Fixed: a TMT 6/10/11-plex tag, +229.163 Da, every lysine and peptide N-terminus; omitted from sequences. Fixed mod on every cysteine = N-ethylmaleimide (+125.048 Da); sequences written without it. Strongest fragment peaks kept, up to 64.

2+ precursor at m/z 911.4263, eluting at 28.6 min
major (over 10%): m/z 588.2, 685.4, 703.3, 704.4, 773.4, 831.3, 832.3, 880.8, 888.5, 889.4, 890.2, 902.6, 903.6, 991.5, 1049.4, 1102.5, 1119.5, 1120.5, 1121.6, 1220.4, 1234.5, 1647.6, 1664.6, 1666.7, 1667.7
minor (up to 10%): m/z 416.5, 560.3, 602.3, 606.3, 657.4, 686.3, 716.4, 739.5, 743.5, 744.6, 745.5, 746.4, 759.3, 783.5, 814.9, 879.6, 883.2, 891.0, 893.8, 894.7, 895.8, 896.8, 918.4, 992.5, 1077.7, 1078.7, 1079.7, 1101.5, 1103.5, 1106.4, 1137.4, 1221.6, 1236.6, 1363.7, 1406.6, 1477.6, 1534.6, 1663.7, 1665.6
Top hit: S[+27.9949]NEDQSMGNWQIR
Confidence in the match: strong, 90%
Modified residues: formylation on S1 | Molecular formula: C72[13C]4H117N22[15N]O27S | Matched intensity: 54% | Backbone bonds with an ion: 11 of 12 | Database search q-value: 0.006 | From protein: Prelamin-A/C (Lmna, P48678) | Residues whose order the peaks leave open: N2-E3
Peak annotations: 602.3 = y4; 716.4 = y5; 773.4 = y6; 991.5 = y8; 1119.5 = y9; 1234.5 = y10; 1477.6 = y12; 739.5 = y12^2+; 588.2 = b3; 703.3 = b4; 831.3 = b5; 918.4 = b6; 1049.4 = b7; 1106.4 = b8; 1220.4 = b9; 1406.6 = b10; 1534.6 = b11; 1647.6 = b12; 1101.5 = y9-18; 1102.5 = y9-17; 685.4 = b4-18; 560.3 = a3 or y9^2+; 902.6 = precursor-18^2+; 704.4 = b4 13C; 992.5 = y8 13C; 1103.5 = y9-17 13C; 1120.5 = y9 13C; 1221.6 = b9 13C

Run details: The sample analysed here came from Mus musculus. Proteolysis: trypsin. Data were collected with CID fragmentation on LTQ Orbitrap Velos. Low-resolution MS/MS; allow 0.5 m/z on fragment masses.